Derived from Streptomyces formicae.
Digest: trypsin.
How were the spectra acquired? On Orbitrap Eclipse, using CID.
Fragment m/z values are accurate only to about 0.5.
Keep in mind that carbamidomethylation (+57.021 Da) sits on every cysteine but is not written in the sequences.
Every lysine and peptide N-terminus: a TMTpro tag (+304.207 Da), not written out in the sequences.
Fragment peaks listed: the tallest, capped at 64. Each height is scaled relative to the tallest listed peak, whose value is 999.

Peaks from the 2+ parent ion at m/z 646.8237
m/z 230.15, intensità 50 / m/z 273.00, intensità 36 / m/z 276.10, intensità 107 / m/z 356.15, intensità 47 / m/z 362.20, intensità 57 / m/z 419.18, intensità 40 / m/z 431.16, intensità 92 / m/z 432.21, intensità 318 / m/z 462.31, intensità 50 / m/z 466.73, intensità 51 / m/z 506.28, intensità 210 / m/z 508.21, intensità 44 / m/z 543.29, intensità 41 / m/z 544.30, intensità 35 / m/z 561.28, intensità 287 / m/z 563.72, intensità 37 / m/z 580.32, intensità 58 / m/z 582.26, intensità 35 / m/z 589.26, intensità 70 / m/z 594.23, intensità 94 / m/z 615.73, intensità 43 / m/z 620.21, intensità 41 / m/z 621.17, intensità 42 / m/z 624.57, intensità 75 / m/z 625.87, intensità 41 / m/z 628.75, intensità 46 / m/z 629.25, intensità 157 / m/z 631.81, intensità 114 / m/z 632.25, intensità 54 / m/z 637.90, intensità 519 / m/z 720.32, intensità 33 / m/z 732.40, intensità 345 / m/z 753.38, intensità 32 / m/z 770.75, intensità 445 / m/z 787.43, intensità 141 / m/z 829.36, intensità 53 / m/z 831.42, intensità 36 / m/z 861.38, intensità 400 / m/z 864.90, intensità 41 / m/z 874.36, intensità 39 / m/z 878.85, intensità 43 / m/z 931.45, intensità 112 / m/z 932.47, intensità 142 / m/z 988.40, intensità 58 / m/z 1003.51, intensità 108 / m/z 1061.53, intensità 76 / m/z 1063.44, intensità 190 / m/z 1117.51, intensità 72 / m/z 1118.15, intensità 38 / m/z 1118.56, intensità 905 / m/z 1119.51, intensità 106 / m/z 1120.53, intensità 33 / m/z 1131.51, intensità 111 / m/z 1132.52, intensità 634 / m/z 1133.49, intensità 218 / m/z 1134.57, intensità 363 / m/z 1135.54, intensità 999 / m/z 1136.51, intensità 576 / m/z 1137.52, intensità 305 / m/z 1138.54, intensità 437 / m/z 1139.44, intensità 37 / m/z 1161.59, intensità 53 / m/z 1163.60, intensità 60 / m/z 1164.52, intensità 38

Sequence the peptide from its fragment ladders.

The 2+ precursor at m/z 646.8237 corresponds to a neutral mass of 1291.633 Da.

The y series is read from the C-terminus and starts from water plus a proton (19.018):
y 432.21: +413.19 = an open gap
y 561.28: +129.07 = E
y 787.43: +226.15 = a gap that fits E + P, or L/I + L/I (order open)
y 874.36: +86.93 = S
y 931.45: +57.09 = G
Taking the last y ion from MH+ leaves 361.19 = G with the terminal +304.21

b fragments, read from the N-terminus, starting with one proton (1.007):
b1 362.20: +361.19 = G with the terminal +304.21
b2 419.18: +56.98 = G
b3 506.28: +87.10 = S
b5 732.40: +226.12 = a gap that fits E + P, or L/I + L/I (order open)
b6 861.38: +128.98 = E
b7 932.47: +71.09 = A
b8 1003.51: +71.04 = A
b9 1118.56: +115.05 = D
What remains between the final b ion and the whole peptide (MH+, less water)? 156.07 = R

That gives GGS[226.12]EAADR; these steps do not settle the rest.

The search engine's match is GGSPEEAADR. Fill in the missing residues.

- PE: calculated 226.095, observed 226.12
Whole peptide: calculated 1291.633 Da, measured 1291.633.

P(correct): 0.99
Peak assignments: [(362.20, "b1"), (419.18, "b2"), (432.21, "y4"), (506.28, "b3"), (543.29, "y5-H2O"), (561.28, "y5"), (637.90, "precursor-H2O^2+"), (732.40, "b5"), (787.43, "y7"), (861.38, "b6"), (874.36, "y8"), (931.45, "y9"), (932.47, "b7"), (1003.51, "b8"), (1118.56, "b9"), (1119.51, "b9 isotope")]